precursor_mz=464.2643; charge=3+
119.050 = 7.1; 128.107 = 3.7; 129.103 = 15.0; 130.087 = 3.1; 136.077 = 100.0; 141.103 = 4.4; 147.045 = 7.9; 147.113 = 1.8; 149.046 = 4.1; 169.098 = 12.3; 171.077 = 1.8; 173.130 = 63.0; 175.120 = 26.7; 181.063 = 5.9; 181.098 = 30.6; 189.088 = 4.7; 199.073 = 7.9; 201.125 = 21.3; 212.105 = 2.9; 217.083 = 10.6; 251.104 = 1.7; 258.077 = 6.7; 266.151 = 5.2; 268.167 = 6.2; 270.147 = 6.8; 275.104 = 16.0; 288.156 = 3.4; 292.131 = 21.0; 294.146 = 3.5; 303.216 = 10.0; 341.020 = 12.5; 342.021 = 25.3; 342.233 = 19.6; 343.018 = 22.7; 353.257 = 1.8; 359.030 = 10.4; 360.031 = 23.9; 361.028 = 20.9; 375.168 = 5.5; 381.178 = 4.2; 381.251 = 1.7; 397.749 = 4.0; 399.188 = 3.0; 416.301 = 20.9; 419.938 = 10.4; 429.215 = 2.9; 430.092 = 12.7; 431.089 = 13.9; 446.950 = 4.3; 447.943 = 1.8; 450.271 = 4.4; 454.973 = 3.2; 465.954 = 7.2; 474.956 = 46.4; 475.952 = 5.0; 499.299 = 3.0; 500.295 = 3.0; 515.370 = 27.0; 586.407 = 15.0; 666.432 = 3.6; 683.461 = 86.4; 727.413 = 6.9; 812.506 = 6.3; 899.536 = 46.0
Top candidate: YQTVSEPAVIKR
Certainty: firm
Mods: none
Precursor mass error: +6.8 ppm
Share of listed intensity explained: 62%
Backbone bonds with an ion: 9 of 11
Protein's organism: Homo sapiens
Measured neutral mass: 1389.771 Da
Peak labels: 136.077 -> Imm-Y, 683.461 -> y6, 173.130 -> internal TV-CO, 899.536 -> y8, 515.370 -> y4, 175.120 -> y1, 201.125 -> internal TV, 292.131 -> b2, 416.301 -> y3, 342.233 -> y6 2+, 275.104 -> b2-NH3, 586.407 -> y5, 169.098 -> internal PA, 217.083 -> internal SE, 303.216 -> y2, 199.073 -> internal SE-H2O, 270.147 -> internal TVS-H2O, 812.506 -> y7, 268.167 -> internal PAV, 375.168 -> b3-H2O, 189.088 -> internal SE-CO, 141.103 -> internal PA-CO, 450.271 -> y8 2+, 397.749 -> y7-H2O 2+, 666.432 -> y6-NH3, 288.156 -> internal TVS, 381.251 -> internal PAVI

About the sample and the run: Sample organism: Homo sapiens. Fragmented by HCD.